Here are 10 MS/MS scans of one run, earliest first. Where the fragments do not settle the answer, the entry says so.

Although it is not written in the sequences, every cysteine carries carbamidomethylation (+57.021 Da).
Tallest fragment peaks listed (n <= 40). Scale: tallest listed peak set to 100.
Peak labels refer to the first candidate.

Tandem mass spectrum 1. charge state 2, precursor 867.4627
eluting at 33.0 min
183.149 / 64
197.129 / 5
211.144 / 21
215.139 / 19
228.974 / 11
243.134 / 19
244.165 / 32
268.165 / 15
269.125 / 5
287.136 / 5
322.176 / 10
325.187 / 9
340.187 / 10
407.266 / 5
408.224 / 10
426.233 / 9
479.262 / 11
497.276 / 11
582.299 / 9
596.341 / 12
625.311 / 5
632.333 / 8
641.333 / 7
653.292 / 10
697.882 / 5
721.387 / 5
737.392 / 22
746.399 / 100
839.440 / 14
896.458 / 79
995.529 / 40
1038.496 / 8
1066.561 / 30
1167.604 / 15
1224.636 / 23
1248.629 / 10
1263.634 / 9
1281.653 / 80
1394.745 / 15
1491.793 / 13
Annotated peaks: 746.40 = y(16)++, 1281.65 = y(14)+, 896.46 = y(9)+, 183.15 = internal IP-CO, 995.53 = y(10)+, 244.17 = y(2)+, 1066.56 = y(11)+, 1224.64 = y(13)+, 737.39 = y(16)-H2O++, 211.14 = internal IP, 243.13 = b(2)+, 215.14 = a(2)+, 268.17 = internal PLG, 1167.60 = y(12)+, 1394.75 = y(15)+, 839.44 = y(8)+, 1491.79 = y(16)+, 340.19 = b(3)+, 322.18 = b(3)-H2O+, 325.19 = internal PLGG, 582.30 = y(5)+, 426.23 = internal PLGGT, 1263.63 = y(14)-H2O+, 632.33 = y(14)-H2O++, 641.33 = y(14)++, 287.14 = internal GGTA, 697.88 = y(15)++, 721.39 = b(8)-H2O+
Sequence: EIPLGGTAVGTGVNSHPK
Confidence: very high
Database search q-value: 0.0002

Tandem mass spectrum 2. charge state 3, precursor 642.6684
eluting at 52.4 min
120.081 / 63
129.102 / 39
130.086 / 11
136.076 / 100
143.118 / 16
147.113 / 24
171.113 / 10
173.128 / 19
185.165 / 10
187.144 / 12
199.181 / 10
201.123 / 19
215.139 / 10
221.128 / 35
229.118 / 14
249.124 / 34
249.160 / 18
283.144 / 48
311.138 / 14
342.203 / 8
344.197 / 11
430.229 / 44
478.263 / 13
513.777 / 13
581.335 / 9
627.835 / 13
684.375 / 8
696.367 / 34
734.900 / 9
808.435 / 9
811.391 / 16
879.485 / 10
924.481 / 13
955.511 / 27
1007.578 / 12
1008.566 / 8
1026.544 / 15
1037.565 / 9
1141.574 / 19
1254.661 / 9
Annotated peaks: 136.08 = immonium Y, 120.08 = immonium F, 283.14 = a(2)+, 129.10 = y(1)-H2O+, 221.13 = internal FT-CO, 249.12 = internal FT, 955.51 = y(8)+, 147.11 = y(1)+, 201.12 = internal ID-CO, 1141.57 = y(10)+, 1026.54 = y(9)+, 229.12 = internal ID, 311.14 = b(2)+, 513.78 = y(9)++, 478.26 = y(8)++, 627.84 = y(11)++, 187.14 = internal TI-CO, 130.09 = y(1)-NH3+, 215.14 = internal TI, 1254.66 = y(11)+, 808.44 = y(14)++, 734.90 = y(13)++, 684.38 = y(12)++, 342.20 = internal IID
Sequence: YFFTIIDAPGHRDFVK
Confidence: very high
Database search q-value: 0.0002

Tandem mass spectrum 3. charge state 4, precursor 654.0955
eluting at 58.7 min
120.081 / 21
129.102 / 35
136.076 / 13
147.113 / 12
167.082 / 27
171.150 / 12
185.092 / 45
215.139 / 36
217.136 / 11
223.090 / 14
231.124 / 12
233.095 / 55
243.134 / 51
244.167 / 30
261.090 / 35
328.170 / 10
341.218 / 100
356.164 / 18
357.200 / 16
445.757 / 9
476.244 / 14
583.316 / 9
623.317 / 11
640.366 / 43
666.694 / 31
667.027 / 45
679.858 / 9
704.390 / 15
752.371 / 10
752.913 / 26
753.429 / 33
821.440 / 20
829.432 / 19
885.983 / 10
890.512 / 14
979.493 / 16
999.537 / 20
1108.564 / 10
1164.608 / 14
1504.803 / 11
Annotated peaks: 341.22 = y(3)+, 233.10 = a(2)+, 243.13 = internal IE, 667.03 = y(17)+++ M+1, 640.37 = y(6)+, 215.14 = internal IE-CO, 261.09 = b(2)+, 129.10 = y(1)-H2O+, 666.69 = y(17)+++, 244.17 = y(2)+, 752.91 = y(13)++, 120.08 = immonium F, 821.44 = y(14)++, 999.54 = y(17)++, 356.16 = b(3)-H2O+, 704.39 = y(12)++, 890.51 = y(8)+, 147.11 = y(1)+, 1504.80 = y(13)+, 752.37 = internal PELFQH, 445.76 = y(8)++, 583.32 = y(10)++
Sequence: EMIELPMKHPELFQHLGIEPPK
Confidence: very high
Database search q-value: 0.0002

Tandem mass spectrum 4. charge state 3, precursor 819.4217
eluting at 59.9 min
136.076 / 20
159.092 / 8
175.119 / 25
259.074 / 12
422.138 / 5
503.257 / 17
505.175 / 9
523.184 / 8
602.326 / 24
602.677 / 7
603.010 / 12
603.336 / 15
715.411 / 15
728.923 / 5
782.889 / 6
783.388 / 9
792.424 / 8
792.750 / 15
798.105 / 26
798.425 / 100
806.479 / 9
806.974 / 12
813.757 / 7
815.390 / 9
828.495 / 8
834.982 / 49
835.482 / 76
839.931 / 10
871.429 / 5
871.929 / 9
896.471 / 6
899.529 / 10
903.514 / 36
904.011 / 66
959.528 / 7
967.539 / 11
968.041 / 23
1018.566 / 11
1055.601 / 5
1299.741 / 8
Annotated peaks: 835.48 = y(17)++ M+1, 904.01 = y(18)++ M+1, 834.98 = y(17)++, 903.51 = y(18)++, 175.12 = y(1)+, 602.33 = y(6)+, 968.04 = y(19)++ M+1, 136.08 = immonium Y, 503.26 = y(5)+, 715.41 = y(7)+, 259.07 = b(2)+, 967.54 = y(19)++, 899.53 = y(9)+, 871.93 = b(16)++ M+1, 505.18 = b(4)-H2O+, 1299.74 = y(13)+, 828.50 = y(8)+, 523.18 = b(4)+, 422.14 = b(3)+, 871.43 = b(16)++
Sequence: [Gln->pyro-Glu]-QM[Oxidation]YTQHGGVRPFGVALIVGGVDR
Confidence: very high
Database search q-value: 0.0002

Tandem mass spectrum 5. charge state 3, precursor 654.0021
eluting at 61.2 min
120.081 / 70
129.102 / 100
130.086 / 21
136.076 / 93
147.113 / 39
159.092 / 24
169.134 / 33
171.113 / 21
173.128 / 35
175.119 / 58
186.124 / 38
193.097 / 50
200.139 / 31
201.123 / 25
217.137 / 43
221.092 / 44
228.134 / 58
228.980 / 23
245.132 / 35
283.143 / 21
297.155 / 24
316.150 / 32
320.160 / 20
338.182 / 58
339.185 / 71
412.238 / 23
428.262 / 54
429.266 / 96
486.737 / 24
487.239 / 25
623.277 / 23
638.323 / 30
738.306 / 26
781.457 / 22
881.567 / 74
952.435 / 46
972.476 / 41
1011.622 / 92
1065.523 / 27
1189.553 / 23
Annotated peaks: 136.08 = immonium Y, 120.08 = immonium F, 175.12 = y(1)+, 193.10 = a(2)+, 221.09 = b(2)+, 320.16 = b(3)+
Sequence: GYVINLIDTPGHVDFSGR
Confidence: low

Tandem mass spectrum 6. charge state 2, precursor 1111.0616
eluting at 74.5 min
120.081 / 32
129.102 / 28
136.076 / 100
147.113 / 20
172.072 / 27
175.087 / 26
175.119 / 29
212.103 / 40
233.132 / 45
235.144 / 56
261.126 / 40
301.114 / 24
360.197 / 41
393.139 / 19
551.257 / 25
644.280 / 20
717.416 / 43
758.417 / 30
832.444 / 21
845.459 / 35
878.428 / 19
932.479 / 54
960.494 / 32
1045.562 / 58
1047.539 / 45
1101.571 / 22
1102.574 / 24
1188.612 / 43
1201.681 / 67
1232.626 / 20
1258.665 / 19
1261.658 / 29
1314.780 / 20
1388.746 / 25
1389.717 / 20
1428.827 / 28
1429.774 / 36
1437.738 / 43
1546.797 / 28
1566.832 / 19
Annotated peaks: 233.13 = a(2)+, 1047.54 = y(10)+, 717.42 = y(7)+, 360.20 = b(3)+, 261.13 = b(2)+, 1261.66 = y(12)+, 129.10 = y(1)-H2O+, 1546.80 = y(15)+, 832.44 = y(8)+, 147.11 = y(1)+
Sequence: M[Oxidation]LVDSLGDITITNDGATILDK
Confidence: low
Runners-up: M[Oxidation]LVDSLGDITITNDGATLLDK (low)
These differ only by I and L, which have the same mass.

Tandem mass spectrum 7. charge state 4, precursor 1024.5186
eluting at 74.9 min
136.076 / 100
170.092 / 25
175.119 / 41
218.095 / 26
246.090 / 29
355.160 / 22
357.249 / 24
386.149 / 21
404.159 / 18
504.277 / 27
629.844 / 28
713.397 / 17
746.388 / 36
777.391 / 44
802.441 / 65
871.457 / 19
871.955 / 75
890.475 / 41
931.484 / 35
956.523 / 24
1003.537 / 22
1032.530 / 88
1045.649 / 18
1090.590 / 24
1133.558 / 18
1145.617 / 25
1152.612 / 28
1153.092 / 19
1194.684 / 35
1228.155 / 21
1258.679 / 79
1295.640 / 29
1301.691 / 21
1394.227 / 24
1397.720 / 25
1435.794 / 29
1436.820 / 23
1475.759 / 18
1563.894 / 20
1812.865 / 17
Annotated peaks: 136.08 = immonium Y, 1032.53 = y(9)+, 802.44 = y(7)+, 175.12 = y(1)+, 746.39 = b(7)+, 931.48 = y(8)+, 504.28 = y(4)+, 1145.62 = y(10)+, 956.52 = b(9)+, 1301.69 = b(12)+
Sequence: KGSITQMPILTMPNDDITHPIPDLTGYITEGQITLDR
Confidence: high
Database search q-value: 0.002
Probably mixed in: NMGTIGGVISHLDPAADYPASLIAM[Oxidation]DAVVR (3+, m/z 1024.18): 246.09 = b(2)+, 404.16 = b(4)+, 777.39 = y(7)+, 890.48 = y(8)+, 1090.59 = y(10)+, 1258.68 = y(12)+, 1295.64 = b(13)+, 1812.87 = b(18)+

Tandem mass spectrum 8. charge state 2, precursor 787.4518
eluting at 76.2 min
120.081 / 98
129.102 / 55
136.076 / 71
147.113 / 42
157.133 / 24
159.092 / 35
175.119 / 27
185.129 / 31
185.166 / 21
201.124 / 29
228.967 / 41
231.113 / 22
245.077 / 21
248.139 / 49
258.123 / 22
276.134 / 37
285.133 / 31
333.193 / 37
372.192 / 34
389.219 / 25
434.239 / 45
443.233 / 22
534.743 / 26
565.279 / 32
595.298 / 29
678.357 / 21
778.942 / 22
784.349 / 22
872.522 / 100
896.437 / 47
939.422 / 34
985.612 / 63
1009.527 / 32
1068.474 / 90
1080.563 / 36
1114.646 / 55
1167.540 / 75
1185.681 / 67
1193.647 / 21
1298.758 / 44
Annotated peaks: 872.52 = y(8)+, 120.08 = immonium F, 1185.68 = y(11)+, 985.61 = y(9)+, 1114.65 = y(10)+, 248.14 = a(2)+, 1298.76 = y(12)+, 276.13 = b(2)+, 372.19 = b(3)-NH3+, 185.13 = internal LA, 201.12 = internal IS, 175.12 = y(1)+, 389.22 = b(3)+, 157.13 = internal LA-CO, 443.23 = b(4)-NH3+, 778.94 = precursor-NH3++, 258.12 = b(2)-H2O+
Sequence: QFLAELGVELISVR
Confidence: high
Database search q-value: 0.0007
Probably mixed in: FHPNVTQDEVIALSMIMTWK (3+, m/z 787.40): 147.11 = y(1)+, 285.13 = b(2)+, 333.19 = y(2)+, 434.24 = y(3)+, 565.28 = y(4)+, 595.30 = b(5)+, 896.44 = y(7)+, 1009.53 = y(8)+, 1068.47 = b(9)+, 1080.56 = y(9)+, 1167.54 = b(10)+, 1193.65 = y(10)+

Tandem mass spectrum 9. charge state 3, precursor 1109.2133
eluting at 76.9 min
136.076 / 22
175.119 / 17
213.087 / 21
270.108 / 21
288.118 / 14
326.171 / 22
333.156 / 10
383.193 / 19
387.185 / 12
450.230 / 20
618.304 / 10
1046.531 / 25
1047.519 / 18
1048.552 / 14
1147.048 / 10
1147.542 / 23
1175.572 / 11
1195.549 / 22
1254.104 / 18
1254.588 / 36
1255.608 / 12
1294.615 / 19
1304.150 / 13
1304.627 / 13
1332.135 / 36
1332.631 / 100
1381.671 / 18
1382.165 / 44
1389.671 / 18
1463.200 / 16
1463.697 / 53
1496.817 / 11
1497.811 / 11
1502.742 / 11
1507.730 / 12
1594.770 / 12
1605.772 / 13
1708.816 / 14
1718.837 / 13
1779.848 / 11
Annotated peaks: 1332.63 = y(24)++ M+1, 1463.70 = y(26)++ M+1, 1382.17 = y(25)++ M+1, 1332.14 = y(24)++, 1147.54 = y(20)++ M+1, 136.08 = immonium Y, 270.11 = b(3)-H2O+, 450.23 = y(4)+, 383.19 = b(4)-H2O+, 1294.62 = y(23)-H2O++, 1254.10 = y(22)++, 1381.67 = y(25)++, 175.12 = y(1)+, 1463.20 = y(26)++, 1048.55 = y(10)+, 288.12 = b(3)+, 387.19 = internal TVAD, 1147.05 = y(20)++
Sequence: EASIYVGVTLAEYFRDQGYDVLTVADSTSR
Confidence: high
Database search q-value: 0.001

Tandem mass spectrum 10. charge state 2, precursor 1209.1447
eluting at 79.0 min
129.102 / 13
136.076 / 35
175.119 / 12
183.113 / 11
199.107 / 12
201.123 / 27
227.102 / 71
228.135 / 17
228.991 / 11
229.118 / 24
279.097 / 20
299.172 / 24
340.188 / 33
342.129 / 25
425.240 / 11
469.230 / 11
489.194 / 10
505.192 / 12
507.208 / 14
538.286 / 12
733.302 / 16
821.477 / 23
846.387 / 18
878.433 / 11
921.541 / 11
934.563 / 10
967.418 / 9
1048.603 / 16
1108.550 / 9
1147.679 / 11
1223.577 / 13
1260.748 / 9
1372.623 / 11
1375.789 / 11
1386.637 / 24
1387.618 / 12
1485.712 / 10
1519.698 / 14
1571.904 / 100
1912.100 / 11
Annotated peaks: 1571.90 = y(14)+, 227.10 = internal PE, 136.08 = immonium Y, 340.19 = internal PEI, 201.12 = a(2)+, 342.13 = internal DPE, 229.12 = b(2)+, 821.48 = y(7)+, 279.10 = internal YD, 846.39 = b(7)+, 228.14 = internal NL, 1048.60 = y(9)+, 733.30 = b(6)+, 507.21 = b(4)+, 129.10 = y(1)-H2O+, 505.19 = internal YDPE, 199.11 = internal PE-CO, 538.29 = y(4)+, 1147.68 = y(10)+, 425.24 = internal IPVD, 1375.79 = y(12)+, 489.19 = b(4)-H2O+, 934.56 = y(8)+, 1260.75 = y(11)+
Sequence: EVYDPEIPVDIVNLGLIYDLK
Confidence: very high
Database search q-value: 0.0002

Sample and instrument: Recorded for this sample: organism: Metallosphaera javensis and Candidatus Micrarchaeota ARM-1; material: whole cells; treatment: co-culture with symbiont ARM-1. Protease for the digest: trypsin. Data were collected with HCD fragmentation on Orbitrap Exploris 480.